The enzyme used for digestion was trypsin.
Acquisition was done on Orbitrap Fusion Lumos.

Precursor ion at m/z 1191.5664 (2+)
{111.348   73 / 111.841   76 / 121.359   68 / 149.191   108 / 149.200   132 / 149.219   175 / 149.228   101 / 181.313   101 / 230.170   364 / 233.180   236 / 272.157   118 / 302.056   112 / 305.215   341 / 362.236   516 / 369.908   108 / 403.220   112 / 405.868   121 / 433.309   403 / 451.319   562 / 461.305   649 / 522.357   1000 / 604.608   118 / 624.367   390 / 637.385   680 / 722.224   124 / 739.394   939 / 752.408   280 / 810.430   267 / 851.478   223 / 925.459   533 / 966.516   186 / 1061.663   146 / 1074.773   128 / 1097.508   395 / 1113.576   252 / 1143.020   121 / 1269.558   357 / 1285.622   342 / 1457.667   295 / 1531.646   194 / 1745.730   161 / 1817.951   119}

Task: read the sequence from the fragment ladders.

Precursor (2+) at m/z 1191.5664: neutral mass 2381.118 Da.

y ions read from the C-terminal end; the starting point is water plus a proton (19.018):
y1 451.319: +432.301 = K(+304.21)
y2 522.357: +71.038 = A
y3 637.385: +115.028 = D
y4 752.408: +115.023 = D
y5 851.478: +99.070 = V
y6 966.516: +115.038 = D
y7 1113.576: +147.060 = F
y9 1285.622: +172.046 = a mass that would fit D + G
y11 1457.667: +172.045 = a mass that would fit D + G
Spacing between the final y ion and MH+: 924.46 = an unresolved gap

b series, N-terminal residue first, counted from a proton (1.007):
b1 362.236: +361.229 = G with the terminal +304.21
b2 461.305: +99.069 = V
b3 624.367: +163.062 = Y
b4 739.394: +115.027 = D
b5 810.430: +71.036 = A
b6 925.459: +115.029 = D
b8 1097.508: +172.049 = a mass that would fit D + G
b10 1269.558: +172.050 = a mass that would fit D + G
b12 1531.646: +262.088 = a mass that would fit D + F, or M + M
b14 1745.730: +214.084 = a mass that would fit D + V
From the final b ion to the whole peptide (MH+ minus water): 618.38 = a mass that would fit K(+304.21) + W

That gives [TMTpro]-GVYDAD[gap 172.049][gap 172.050]FDVDDAK[TMTpro]; these steps do not settle the rest.

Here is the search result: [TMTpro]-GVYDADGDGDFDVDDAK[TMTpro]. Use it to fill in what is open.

172.049: GD, 172.048 by calculation
172.050: GD, 172.048 by calculation
Peptide mass: 2381.116 Da (calculated).

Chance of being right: 99%
Fragment annotation: 305.215 -> cleaved tag, 362.236 -> b1, 433.309 -> a2, 451.319 -> y1, 461.305 -> b2, 522.357 -> y2, 624.367 -> b3, 637.385 -> y3, 739.394 -> b4, 752.408 -> y4, 810.430 -> b5, 851.478 -> y5, 925.459 -> b6, 966.516 -> y6, 1097.508 -> b8, 1113.576 -> y7, 1269.558 -> b10, 1285.622 -> y9, 1457.667 -> y11, 1531.646 -> b12, 1745.730 -> b14